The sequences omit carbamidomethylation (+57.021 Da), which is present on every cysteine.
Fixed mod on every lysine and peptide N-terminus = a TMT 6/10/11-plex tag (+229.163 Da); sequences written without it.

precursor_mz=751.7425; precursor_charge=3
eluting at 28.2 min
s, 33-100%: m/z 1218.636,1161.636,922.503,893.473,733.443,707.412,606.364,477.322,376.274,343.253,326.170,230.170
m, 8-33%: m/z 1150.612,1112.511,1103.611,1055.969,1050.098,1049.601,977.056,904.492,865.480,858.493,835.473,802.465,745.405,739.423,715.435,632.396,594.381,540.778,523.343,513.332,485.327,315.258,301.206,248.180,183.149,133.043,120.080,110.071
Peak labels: 376.274: y_1 +K, 477.322: y_2 +T, 606.364: y_3 +E, 707.412: y_4 +T, 835.473: y_5 +Q, 922.503: y_6 +S, 1150.612: y_8 +DI, 485.327: b_3 +VGV, 632.396: b_4 +F, 733.443: b_5 +T, 893.473: b_6 +C, 1103.611: b_8 +PI, 1218.636: b_9 +D, 904.492: y_6-H2O, 715.435: b_5-H2O, 865.480: a_6, 326.170: internal PID, 120.080: Imm-F, 133.043: Imm-C(cam), 230.170: whole tag
Ranking:
#1 VGVFTCPIDISQTETK - 99%
Modifications: only the fixed ones
Elemental formula: C94[13C]8H167N21[15N]2O31S
Error: -3.2 ppm
Share of listed intensity explained: 63%
Protein: T-complex protein 1 subunit theta-like protein (CTHT_0026160, G0S6B5)
Protein positions: 239-254
Protein's organism: Chaetomium thermophilum
Neutral mass: 2252.206 Da
Order not shown by the fragments: V1-V3, P7-I8

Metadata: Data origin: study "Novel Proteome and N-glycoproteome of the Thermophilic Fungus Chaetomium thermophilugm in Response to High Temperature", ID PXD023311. Biological source: Thermochaetoides thermophila. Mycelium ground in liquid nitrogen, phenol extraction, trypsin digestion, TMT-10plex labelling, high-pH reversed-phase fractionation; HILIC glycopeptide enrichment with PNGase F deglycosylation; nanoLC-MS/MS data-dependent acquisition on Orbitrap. The sample: strain: CGMCC 3.17990; material: mycelium; medium: CCM medium; time: 3 days growth; temperature: 30, 50 and 55 °C mixed in one TMT set; fraction: 7. Protease for the digest: trypsin. MS2 spectra: HCD, acquired on Q Exactive Plus.